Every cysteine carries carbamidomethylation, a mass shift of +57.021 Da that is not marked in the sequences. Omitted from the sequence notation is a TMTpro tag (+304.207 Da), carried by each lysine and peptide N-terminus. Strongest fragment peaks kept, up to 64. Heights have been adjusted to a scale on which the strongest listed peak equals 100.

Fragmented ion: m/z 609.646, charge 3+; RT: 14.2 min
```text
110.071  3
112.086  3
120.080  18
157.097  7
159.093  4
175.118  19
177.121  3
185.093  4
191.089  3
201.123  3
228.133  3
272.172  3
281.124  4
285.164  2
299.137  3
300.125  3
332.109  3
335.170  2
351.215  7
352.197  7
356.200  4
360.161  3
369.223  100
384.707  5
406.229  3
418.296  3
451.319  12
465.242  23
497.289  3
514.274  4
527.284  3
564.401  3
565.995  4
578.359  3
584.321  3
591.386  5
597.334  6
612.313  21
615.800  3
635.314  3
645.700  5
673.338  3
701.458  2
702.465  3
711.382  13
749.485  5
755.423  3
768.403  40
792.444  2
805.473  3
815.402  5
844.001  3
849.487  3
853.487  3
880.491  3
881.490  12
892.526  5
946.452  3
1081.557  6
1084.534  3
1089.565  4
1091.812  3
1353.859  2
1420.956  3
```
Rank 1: CFVGLMSMIDPPR
Confidence in the match: near certain, 99%
Mods: only the fixed ones | Chemical formula: C74[13C]7H132N18[15N]2O21S3 | Intensity explained: 67% | Bond coverage: 10 of 12 | Precursor neutral mass: 1825.916 Da | Residues the ladder does not order: S7-M8, I9-D10
Peak assignments:
175.118,y1 +R
272.172,y2 +P
369.223,y3 +P
597.334,y5 +ID
815.402,y7 +SM
946.452,y8 +M
465.242,b1 +C
612.313,b2 +F
711.382,b3 +V
768.403,b4 +G
881.490,b5 +L
351.215,y3-H2O
352.197,y3-NH3
673.338,y12-NH3++
1081.557,b7-H2O
584.321,a2
853.487,a5
157.097,internal VG
360.161,internal MID
112.086,R-NH3 immonium
120.080,F immonium

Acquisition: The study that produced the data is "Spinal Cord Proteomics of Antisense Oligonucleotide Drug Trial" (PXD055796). Sampled organism(s): Homo sapiens. Experimental condition: run type: fraction series; material: spinal cord tissue; extract: high-pH reversed-phase peptide fraction; fraction: 28. Protein cleavage by trypsin. These are HCD spectra acquired on Orbitrap Astral.